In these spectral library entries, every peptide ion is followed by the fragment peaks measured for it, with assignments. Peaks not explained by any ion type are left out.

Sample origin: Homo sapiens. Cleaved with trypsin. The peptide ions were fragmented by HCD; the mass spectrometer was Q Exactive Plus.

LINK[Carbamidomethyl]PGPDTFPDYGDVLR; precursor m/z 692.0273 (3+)
Peak: 120.081 / 464 imm F; Peak: 136.076 / 87 imm Y; Peak: 175.119 / 113 y1; Peak: 185.093 / 38 int PD-CO; Peak: 199.180 / 291 a2
Peak: 213.087 / 146 int PD; Peak: 227.175 / 102 b2; Peak: 300.168 / 87 int NK[Carbamidomethyl]; Peak: 341.219 / 47 b3; Peak: 367.162 / 50 int PGPD
Peak: 387.274 / 74 y3; Peak: 467.735 / 383 y8++; Peak: 488.270 / 34 b9-H2O++; Peak: 488.760 / 48 b9-NH3++; Peak: 497.276 / 31 b9++
Peak: 541.267 / 41 y9++; Peak: 559.319 / 165 y5; Peak: 722.385 / 359 y6; Peak: 774.876 / 66 y14++; Peak: 837.411 / 271 y7
Peak: 892.493 / 70 b8; Peak: 917.437 / 83 y8-NH3; Peak: 934.463 / 1000 y8; Peak: 975.527 / 69 b9-H2O; Peak: 993.529 / 113 b9
Peak: 1123.579 / 38 b10-NH3; Peak: 1140.607 / 115 b10; Peak: 1182.577 / 32 y10; Peak: 1548.733 / 78 y14
Match confidence: 90%

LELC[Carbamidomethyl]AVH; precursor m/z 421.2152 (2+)
Peak: 110.071 / 167 imm H; Peak: 133.043 / 42 imm C(cam); Peak: 156.077 / 989 y1; Peak: 215.139 / 1000 a2; Peak: 225.124 / 22 b2-H2O
Peak: 232.074 / 44 int C[Carbamidomethyl]A; Peak: 237.136 / 25 y2-H2O; Peak: 243.134 / 602 b2; Peak: 243.610 / 29 y4++; Peak: 246.127 / 21 int LC[Carbamidomethyl]-CO
Peak: 255.145 / 226 y2; Peak: 274.122 / 106 int LC[Carbamidomethyl]; Peak: 300.153 / 77 y5++; Peak: 326.182 / 227 y3; Peak: 331.142 / 87 int C[Carbamidomethyl]AV
Peak: 345.159 / 304 int LC[Carbamidomethyl]A; Peak: 356.217 / 14 b3; Peak: 444.227 / 90 int LC[Carbamidomethyl]AV; Peak: 468.203 / 24 y4-H2O; Peak: 474.199 / 80 int ELC[Carbamidomethyl]A
Peak: 486.213 / 331 y4; Peak: 599.297 / 750 y5; Peak: 710.329 / 121 y6-H2O; Peak: 728.338 / 310 y6
Match confidence: 99%